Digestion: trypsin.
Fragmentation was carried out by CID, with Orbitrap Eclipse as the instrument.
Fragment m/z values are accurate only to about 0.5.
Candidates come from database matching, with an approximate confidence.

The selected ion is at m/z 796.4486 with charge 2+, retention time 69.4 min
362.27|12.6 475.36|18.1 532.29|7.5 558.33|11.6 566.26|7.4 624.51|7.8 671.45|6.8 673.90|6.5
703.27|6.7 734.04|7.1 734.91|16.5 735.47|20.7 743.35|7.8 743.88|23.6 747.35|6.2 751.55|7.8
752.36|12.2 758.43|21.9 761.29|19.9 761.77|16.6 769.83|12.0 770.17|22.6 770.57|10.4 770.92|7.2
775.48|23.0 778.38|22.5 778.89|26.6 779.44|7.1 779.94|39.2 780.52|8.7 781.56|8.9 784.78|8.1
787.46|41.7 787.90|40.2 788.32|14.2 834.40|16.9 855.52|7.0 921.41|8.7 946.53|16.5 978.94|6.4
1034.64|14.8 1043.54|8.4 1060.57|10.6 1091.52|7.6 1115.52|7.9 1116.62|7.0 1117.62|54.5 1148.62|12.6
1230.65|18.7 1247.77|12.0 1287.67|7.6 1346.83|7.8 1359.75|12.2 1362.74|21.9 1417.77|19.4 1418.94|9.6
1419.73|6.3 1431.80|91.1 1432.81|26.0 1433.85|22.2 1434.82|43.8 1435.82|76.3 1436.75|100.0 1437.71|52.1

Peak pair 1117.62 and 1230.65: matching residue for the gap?
Observed 113.03, residue mass 113.08, matched to leucine or isoleucine (L/I).

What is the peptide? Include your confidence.
  [+304.2071]-GIGNGMSIGGVVAR	very high

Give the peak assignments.
1117.62: y(12) | 787.46: precursor-18^2 | 758.43: y(8) | 1417.77: b(13) | 1230.65: y(13) | 475.36: b(2) | 834.40: b(6) | 946.53: y(10) | 1034.64: b(8) | 362.27: b(1) | 1148.62: b(10) | 1247.77: b(11) | 558.33: y(6) | 1060.57: y(11) | 1418.94: b(13) 13C | 921.41: b(7) | 1043.54: y(11)-17 | 1346.83: b(12) | 1091.52: b(9) | 532.29: b(3) | 671.45: y(7) | 703.27: b(5)

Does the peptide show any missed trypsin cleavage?
None.

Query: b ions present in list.
b1, b2, b3, b5, b6, b7, b8, b9, b10, b11, b12 and b13.

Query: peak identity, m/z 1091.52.
That's b(9) at m/z 1091.52, in other words the first 9 residues (GIGNGMSIG), charge 1+.